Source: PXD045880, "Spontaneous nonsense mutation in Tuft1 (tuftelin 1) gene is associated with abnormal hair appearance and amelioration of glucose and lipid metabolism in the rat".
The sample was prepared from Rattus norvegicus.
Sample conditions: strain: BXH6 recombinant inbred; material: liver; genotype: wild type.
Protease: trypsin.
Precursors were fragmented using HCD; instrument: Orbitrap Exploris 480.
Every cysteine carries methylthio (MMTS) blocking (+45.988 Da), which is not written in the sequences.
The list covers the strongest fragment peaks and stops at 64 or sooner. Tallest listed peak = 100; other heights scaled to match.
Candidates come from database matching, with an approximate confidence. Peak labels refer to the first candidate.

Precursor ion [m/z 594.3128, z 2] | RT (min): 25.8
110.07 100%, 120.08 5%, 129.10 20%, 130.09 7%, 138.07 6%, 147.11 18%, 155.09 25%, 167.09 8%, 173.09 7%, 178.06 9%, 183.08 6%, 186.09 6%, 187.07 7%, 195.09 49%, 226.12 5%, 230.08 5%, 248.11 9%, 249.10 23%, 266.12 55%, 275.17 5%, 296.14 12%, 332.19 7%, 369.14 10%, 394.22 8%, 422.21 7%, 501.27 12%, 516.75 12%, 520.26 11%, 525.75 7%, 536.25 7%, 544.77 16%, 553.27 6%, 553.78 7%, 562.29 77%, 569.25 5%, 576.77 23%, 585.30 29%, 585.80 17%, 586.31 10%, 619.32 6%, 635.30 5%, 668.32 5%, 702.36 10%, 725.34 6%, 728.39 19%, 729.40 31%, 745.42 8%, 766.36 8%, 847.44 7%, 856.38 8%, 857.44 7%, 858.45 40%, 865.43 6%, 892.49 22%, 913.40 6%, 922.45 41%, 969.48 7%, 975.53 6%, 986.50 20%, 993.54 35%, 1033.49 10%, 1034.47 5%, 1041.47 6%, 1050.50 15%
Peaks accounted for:
110.07	H immonium
120.08	F immonium
129.10	y1-H2O
130.09	y1-NH3
147.11	y1
167.09	a2
195.09	b2
296.14	b3
585.80	prec-NH3++
728.39	y6-NH3
745.42	y6
892.49	y7
975.53	y8-H2O
993.54	y8
Top candidate: GHTFAEELRK (very likely, 90%)
Modifications: none | Theoretical neutral mass: 1186.6095 Da | Precursor mass error: +1.3 ppm | Bond coverage: 4 of 9 | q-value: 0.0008